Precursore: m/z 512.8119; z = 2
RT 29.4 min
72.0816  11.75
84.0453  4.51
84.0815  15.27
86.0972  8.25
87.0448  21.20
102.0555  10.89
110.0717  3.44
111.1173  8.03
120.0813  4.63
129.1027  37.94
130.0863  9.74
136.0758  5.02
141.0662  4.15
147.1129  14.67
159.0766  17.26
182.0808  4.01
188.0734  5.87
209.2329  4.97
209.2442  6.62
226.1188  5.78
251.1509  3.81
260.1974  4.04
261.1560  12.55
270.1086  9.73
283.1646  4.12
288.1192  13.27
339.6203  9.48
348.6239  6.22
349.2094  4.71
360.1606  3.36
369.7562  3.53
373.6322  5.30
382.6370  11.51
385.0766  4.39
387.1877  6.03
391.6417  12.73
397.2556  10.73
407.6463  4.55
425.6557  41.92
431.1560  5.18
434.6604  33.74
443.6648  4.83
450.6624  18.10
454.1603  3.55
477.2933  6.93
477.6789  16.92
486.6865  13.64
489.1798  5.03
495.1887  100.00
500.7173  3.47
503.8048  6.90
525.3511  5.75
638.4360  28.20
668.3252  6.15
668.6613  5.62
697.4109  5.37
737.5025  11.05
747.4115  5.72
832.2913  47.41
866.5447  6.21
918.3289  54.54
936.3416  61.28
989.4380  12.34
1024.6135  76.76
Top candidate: ASEVLKHLK (0.99)
Chemical formula: C46H81N13O13 | Error: +1.5 ppm | Bonds covered: 8 of 8 | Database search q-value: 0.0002 | Protein match: Anaphase-promoting complex subunit 5 (ANAPC5, Q9UJX4) | Location: 486-494 | Order not shown by the fragments: none
Annotated peaks:
mz,ion
147.1129,y1
260.1974,y2
397.2556,y3
525.3511,y4
638.4360,y5
737.5025,y6
866.5447,y7
477.2933,y8 2+
159.0766,b2
288.1192,b3
387.1877,b4
129.1027,y1-H2O
130.0863,y1-NH3
141.0662,b2-H2O
270.1086,b3-H2O
747.4115,b7-H2O
503.8048,precursor-H2O 2+
1024.6135,precursor
72.0816,immonium V
84.0453,immonium E-H2O
84.0815,immonium K-NH3
86.0972,immonium L/I
102.0555,immonium E
110.0717,immonium H

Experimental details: Sampled organism(s): Homo sapiens. The sample: material: lung tumor tissue; clinical group: non-small cell lung carcinoma; extract: MHC class I immunoprecipitation (W6/32), eluted peptides. These are peptides measured without any protease digest. MS/MS acquired on orbitrap.